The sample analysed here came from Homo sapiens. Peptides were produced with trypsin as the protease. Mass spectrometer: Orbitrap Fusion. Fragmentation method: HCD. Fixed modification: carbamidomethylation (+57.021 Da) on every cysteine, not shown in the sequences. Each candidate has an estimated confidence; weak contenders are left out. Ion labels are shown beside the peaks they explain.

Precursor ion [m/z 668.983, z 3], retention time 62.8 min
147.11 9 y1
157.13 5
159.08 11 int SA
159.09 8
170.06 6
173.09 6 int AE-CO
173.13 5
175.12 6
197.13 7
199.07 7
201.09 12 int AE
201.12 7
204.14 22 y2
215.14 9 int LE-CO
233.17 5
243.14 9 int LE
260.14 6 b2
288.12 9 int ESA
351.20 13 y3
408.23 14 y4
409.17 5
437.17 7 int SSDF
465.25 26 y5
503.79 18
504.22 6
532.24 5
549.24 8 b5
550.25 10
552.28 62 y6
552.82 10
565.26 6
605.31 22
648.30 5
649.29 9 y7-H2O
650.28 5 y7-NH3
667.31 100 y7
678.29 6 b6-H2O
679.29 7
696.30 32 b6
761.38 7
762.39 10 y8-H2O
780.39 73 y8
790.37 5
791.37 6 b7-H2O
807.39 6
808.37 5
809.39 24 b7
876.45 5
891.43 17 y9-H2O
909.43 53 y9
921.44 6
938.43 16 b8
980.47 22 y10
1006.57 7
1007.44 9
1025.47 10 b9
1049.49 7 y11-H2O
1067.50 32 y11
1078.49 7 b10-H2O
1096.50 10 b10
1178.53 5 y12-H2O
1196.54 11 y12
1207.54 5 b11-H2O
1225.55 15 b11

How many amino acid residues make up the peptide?
It has 19 residues.

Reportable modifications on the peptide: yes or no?
No, there is none to report.

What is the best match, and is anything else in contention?
MKSSDFLESAELDSGGFGK (very high, 99%)

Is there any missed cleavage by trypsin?
1, C-terminal to K2.

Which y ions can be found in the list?
y1, y2, y3, y4, y5, y6, y7, y8, y9, y10, y11 and y12.